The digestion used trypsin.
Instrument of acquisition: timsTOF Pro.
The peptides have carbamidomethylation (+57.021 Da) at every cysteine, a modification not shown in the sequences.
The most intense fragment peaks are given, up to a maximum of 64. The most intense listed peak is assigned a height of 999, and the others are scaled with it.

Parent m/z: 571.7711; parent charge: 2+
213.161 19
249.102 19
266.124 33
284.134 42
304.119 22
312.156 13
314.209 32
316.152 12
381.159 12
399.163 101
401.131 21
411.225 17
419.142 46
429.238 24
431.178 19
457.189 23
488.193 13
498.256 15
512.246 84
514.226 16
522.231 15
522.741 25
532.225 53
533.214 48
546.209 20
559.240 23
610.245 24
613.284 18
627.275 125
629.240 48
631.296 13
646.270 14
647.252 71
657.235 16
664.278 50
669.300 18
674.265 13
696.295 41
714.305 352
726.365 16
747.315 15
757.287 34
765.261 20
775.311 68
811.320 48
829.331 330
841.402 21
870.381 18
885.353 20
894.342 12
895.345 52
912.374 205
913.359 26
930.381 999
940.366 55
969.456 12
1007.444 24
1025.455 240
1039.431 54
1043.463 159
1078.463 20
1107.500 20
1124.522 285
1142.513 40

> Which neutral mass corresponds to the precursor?
1141.528 Da, obtained as 2 × (m/z − 1.00728).

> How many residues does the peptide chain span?
Its length is 10 residues.

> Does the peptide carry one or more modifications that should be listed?
Negative.

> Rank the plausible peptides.
1. VLTDSDLDQH [0.99]

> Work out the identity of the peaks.
213.16 b2, 266.12 y2-H2O, 284.13 y2, 314.21 b3, 316.15 SDL internal, 381.16 y3-H2O, 399.16 y3, 411.23 b4-H2O, 419.14 TDSD internal, 429.24 b4, 431.18 DSDL internal, 457.19 y8-NH3²⁺, 498.26 b5-H2O, 512.25 y4, 522.23 y9²⁺, 610.25 y5-NH3, 613.28 b6-H2O, 627.28 y5, 631.30 b6, 696.30 y6-H2O, 714.31 y6, 726.37 b7-H2O, 811.32 y7-H2O, 829.33 y7, 841.40 b8-H2O, 912.37 y8-H2O, 913.36 y8-NH3, 930.38 y8, 969.46 b9-H2O, 1025.46 y9-H2O, 1043.46 y9

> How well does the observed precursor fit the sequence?
Referenced to the computed m/z of 571.7698, the error is +2.2 ppm.